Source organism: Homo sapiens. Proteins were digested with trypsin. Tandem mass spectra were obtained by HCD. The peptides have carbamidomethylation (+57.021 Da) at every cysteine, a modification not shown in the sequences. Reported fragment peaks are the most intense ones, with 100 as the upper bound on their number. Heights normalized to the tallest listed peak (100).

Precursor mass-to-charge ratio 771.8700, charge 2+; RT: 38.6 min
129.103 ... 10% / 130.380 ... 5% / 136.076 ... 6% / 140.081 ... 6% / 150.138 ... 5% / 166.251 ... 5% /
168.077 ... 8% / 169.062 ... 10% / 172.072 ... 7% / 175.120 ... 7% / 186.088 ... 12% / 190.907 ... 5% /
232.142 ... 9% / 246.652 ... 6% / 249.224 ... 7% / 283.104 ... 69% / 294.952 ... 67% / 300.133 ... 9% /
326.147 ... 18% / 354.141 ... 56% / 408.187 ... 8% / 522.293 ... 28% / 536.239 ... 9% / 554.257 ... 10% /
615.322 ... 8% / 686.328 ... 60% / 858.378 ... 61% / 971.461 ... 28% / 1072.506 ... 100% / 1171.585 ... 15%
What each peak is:
immonium Y: 136.08
b2-H2O: 168.08
b2-NH3: 169.06
GN internal: 172.07
y1: 175.12
b2: 186.09
y2: 232.14
b3-NH3: 283.10
b3: 300.13
b4-NH3: 354.14
b6-NH3: 554.26
y5: 686.33
y7: 858.38
y8: 971.46
y9: 1072.51
y10: 1171.59
Best candidate: QGNAVTLGDYYQGR isolated at M+1 - high
Modifications: none | Formula: C66H100N20O23 | Theoretical neutral mass: 1540.7270 Da | Intensity explained: 72% | Bond coverage: 9 of 13 | Taxon: Homo sapiens | Order taken from the database: Q1-G2, G8-D9, Y10-Q12